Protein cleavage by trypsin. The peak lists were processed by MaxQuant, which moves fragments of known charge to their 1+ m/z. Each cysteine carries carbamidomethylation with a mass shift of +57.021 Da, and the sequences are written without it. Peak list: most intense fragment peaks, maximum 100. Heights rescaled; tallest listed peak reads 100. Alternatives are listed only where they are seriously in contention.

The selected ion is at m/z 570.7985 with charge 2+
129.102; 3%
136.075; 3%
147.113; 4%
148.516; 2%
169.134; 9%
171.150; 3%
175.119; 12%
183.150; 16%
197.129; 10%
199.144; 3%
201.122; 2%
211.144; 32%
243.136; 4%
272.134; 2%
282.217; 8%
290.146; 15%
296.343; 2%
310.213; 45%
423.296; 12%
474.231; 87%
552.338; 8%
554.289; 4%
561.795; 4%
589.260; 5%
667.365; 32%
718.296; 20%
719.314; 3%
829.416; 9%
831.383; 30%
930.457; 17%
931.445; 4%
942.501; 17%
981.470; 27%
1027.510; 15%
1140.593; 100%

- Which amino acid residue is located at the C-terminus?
  It is arginine (R).

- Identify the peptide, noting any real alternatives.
    IPVSPIEDDR	99%

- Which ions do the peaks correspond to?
  175.119 y(1); 290.146 y(2); 831.383 y(7); 930.457 y(8); 1027.510 y(9); 211.144 b(2); 310.213 b(3); 272.134 y(2)-H2O; 183.150 a(2); 282.217 a(3); 561.795 precursor-H2O²⁺; 1140.593 precursor

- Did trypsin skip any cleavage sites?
  No missed cleavages.

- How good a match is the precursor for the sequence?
  The computed m/z is 570.7984; the error is therefore +0.2 ppm.